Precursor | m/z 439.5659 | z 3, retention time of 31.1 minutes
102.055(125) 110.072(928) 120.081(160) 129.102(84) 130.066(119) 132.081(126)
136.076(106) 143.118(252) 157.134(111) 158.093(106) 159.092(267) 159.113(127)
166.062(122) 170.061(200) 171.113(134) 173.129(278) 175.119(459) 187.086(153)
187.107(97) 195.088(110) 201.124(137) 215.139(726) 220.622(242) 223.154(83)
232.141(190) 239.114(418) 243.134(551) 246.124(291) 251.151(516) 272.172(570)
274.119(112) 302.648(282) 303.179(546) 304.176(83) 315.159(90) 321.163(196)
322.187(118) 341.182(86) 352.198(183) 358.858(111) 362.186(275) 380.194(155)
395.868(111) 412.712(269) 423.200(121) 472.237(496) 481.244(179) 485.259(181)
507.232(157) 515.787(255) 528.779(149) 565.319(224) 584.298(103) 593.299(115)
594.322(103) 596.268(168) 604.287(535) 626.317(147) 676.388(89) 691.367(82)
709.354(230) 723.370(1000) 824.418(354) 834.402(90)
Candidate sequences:
* LELHTPWHAGR | 0.99
Modified residues: none; Calculated mass: 1315.6786 Da; Explained intensity: 59%; Bond coverage: 9 of 10; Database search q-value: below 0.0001; From protein: Haloacid dehalogenase (FRAAL6699, Q0RB66); Location: 124-134; Precursor neutral mass: 1315.676 Da
Ions assigned:
ion	m/z
y1	175.119
y2	232.141
y3	303.179
y4^2	220.622
y5	626.317
y6	723.370
y6^2	362.186
y7	824.418
y7^2	412.712
y8^2	481.244
y8^3	321.163
y9^3	358.858
b2	243.134
b5	594.322
y1-17	158.093
y8-18^2	472.237
y9-18^2	528.779
y10-18^2	593.299
a2	215.139
LH-28 internal	223.154
HT internal	239.114
LH internal	251.151
LHT internal	352.198
ELH internal	380.194
imm. E	102.055
imm. H	110.072
imm. W	159.092

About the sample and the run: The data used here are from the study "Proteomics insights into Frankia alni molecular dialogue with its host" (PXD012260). The sample comes from Frankia alni ACN14a. Experimental condition: strain: ACN14a. The sample was digested using trypsin. Instrument: Q Exactive.